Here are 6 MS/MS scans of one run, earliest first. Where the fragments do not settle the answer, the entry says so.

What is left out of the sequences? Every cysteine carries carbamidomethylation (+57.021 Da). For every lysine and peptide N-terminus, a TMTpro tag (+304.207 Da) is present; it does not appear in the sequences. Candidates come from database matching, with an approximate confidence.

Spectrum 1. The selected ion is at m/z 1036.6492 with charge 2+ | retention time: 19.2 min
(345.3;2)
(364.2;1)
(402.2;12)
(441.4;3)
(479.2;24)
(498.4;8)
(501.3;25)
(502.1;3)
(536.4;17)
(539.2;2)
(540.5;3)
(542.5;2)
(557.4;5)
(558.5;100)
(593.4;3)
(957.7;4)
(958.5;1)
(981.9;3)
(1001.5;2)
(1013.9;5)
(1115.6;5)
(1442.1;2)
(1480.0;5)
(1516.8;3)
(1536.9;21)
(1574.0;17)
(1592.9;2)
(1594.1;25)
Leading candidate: not identified

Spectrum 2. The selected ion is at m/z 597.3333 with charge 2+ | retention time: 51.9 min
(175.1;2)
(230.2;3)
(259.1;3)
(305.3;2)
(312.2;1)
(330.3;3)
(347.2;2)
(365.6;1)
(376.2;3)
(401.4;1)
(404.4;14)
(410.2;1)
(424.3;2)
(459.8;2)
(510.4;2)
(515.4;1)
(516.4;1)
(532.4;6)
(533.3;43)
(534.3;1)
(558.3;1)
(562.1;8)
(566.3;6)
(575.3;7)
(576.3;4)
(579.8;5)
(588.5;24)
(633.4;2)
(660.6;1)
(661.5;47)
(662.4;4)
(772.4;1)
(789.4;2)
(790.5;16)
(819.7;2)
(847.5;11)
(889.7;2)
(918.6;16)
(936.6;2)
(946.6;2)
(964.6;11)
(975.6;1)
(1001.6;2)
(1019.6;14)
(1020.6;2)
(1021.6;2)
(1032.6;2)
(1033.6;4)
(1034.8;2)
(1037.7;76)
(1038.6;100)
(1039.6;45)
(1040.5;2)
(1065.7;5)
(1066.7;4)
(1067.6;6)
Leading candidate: VQEWATR [0.90]
Labelled peaks: y1 (175.1), y3-NH3 (330.3), b1 (404.4), b2 (532.4), y4 (533.3), y4 iso1 (534.3), p-H2O++ (588.5), b3 (661.5), y6 (790.5), b4 (847.5), b5 (918.6), b6-H2O (1001.6), b6 (1019.6), b6 iso1 (1020.6)

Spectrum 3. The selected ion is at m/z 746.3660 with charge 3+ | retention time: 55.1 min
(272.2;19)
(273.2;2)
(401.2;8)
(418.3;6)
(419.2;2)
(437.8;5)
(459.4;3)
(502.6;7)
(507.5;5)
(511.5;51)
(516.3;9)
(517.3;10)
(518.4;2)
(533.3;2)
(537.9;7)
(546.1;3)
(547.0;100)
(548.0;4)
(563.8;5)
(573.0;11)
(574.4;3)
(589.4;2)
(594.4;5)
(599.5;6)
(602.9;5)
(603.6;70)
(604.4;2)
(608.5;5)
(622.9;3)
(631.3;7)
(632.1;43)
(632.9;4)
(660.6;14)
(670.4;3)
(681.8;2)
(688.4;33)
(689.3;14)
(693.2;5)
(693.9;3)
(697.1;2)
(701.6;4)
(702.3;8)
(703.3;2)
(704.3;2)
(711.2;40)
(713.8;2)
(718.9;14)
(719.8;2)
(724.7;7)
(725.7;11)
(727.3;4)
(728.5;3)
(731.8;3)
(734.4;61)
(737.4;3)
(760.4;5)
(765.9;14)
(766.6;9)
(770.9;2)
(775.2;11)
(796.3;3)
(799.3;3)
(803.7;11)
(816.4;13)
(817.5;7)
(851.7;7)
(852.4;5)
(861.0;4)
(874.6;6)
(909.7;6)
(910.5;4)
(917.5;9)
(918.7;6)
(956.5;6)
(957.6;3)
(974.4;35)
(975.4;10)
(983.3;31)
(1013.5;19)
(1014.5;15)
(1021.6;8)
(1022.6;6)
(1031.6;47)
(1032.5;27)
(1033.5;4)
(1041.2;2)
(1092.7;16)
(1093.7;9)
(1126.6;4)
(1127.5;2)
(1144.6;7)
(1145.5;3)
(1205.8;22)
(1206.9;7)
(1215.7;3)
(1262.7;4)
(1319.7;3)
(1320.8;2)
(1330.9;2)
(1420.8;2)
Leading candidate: unknown

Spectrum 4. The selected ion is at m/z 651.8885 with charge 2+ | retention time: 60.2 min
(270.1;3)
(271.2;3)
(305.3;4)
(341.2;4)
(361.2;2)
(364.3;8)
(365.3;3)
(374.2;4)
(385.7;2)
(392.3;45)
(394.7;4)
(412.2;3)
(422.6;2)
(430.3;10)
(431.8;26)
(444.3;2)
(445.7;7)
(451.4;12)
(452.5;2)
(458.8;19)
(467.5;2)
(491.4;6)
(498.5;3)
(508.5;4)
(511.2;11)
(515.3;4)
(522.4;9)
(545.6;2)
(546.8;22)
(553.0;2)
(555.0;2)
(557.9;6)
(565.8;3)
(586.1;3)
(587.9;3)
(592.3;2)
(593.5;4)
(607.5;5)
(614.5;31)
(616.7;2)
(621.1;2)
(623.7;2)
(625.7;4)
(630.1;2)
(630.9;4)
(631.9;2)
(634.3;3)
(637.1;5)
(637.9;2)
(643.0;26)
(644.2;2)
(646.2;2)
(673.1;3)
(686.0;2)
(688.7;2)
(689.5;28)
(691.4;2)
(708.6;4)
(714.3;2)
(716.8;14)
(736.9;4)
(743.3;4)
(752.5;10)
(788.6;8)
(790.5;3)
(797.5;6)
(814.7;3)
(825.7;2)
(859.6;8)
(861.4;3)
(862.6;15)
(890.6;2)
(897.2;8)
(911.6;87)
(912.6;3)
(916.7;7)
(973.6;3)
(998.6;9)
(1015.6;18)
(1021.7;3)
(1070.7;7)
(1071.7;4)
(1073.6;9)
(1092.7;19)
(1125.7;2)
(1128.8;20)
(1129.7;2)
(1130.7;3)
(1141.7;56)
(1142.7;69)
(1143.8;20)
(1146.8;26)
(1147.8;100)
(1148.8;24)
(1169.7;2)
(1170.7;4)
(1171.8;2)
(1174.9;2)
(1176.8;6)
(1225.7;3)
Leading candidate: not identified

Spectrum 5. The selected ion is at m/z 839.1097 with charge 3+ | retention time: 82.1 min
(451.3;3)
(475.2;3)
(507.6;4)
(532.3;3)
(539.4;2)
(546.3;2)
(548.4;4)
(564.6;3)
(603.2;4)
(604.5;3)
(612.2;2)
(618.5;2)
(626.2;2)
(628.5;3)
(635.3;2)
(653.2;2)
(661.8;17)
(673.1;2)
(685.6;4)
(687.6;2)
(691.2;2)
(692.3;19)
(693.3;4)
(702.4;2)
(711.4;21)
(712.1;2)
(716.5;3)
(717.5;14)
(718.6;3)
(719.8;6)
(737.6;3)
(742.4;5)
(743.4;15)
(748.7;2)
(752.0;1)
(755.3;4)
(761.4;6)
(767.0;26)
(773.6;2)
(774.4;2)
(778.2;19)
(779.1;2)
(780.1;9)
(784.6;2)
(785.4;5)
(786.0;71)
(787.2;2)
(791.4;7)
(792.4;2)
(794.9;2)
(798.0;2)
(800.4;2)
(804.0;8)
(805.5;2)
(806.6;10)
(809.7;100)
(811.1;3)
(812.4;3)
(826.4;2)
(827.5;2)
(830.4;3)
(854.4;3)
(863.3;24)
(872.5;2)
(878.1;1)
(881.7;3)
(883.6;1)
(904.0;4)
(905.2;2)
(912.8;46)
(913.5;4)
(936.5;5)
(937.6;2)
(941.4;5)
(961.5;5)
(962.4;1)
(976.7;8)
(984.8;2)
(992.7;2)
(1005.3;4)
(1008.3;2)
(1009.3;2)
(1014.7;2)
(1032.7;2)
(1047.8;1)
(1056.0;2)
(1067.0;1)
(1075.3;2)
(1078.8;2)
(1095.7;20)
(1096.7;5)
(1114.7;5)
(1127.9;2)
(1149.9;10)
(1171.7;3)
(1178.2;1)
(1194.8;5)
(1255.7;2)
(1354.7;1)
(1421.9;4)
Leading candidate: no reliable match

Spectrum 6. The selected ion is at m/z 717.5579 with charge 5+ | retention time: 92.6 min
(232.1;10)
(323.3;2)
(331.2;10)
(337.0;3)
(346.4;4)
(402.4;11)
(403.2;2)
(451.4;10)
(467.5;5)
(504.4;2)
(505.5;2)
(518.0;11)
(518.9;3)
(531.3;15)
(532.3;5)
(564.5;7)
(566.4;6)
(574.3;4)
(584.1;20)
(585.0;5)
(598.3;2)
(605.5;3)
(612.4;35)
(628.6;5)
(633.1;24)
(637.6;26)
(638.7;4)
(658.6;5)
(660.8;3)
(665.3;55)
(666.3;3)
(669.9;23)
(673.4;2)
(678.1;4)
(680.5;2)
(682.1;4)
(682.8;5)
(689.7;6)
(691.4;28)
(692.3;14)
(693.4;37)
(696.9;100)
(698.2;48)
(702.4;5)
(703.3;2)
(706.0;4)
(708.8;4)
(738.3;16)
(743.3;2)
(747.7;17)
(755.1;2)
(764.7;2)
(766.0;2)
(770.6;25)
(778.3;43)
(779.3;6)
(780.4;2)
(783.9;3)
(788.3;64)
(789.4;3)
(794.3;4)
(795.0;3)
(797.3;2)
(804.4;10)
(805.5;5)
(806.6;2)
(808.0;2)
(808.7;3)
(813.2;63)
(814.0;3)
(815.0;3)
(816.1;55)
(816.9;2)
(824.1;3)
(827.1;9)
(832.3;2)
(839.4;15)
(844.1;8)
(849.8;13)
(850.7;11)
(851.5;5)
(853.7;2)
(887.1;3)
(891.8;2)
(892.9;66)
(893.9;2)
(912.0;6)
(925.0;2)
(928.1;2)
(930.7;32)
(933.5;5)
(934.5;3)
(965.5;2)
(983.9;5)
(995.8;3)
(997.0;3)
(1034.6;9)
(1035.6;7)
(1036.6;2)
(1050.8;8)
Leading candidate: not identified

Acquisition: The sample material stems from Streptomyces venezuelae. Proteins were cut into peptides with trypsin. Setup: Orbitrap Eclipse, CID. Expect fragment mass errors of up to 0.5 m/z.